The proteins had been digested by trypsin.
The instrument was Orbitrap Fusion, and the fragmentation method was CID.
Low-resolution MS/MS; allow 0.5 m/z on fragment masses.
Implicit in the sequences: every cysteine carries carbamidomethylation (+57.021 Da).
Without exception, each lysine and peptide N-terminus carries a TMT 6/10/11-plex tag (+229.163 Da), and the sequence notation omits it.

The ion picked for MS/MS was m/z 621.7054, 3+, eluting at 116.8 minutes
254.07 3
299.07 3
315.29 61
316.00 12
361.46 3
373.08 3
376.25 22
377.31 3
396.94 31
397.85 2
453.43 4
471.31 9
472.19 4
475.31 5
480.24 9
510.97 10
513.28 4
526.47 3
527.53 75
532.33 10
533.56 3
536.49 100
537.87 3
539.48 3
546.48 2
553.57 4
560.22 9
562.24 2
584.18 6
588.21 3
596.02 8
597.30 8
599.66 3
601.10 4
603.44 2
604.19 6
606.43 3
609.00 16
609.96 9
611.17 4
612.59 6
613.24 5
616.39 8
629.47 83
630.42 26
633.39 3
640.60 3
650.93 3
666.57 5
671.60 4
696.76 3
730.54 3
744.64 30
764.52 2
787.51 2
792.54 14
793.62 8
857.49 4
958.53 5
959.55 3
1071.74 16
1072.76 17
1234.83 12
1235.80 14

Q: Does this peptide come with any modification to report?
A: No, none.

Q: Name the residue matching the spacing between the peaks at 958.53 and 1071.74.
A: Observed 113.21, residue mass 113.08, matched to leucine or isoleucine (L/I).

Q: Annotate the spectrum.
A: 536.49 b8²⁺ | 629.47 y4 | 527.53 b8-H2O²⁺ | 315.29 y4²⁺ | 396.94 y5²⁺ | 744.64 b12²⁺ | 630.42 y4 iso1 | 376.25 y1 | 609.00 b9-H2O²⁺ | 1071.74 b8 | 792.54 y5 | 1234.83 b9 | 532.33 y3 | 480.24 b7²⁺ | 471.31 b2 | 793.62 y5 iso1 | 475.31 y2 | 958.53 b7 | 666.57 b10²⁺ | 671.60 b4 | 857.49 b6 | 472.19 b2 iso1 | 959.55 b7 iso1 | 640.60 y10²⁺ | 377.31 y1 iso1

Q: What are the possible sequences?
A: QILSADTLYPGVK [0.99]

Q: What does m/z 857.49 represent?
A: m/z 857.49 is identified as b6, representing the first 6 residues (QILSAD), charge 1+.

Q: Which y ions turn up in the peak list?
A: y1, y2, y3, y4, y5 and y10.

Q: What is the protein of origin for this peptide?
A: TmcB/TmcC TPR repeats domain-containing protein (PAPYR_6521, A0ABQ8UM52), residues 1427 to 1439.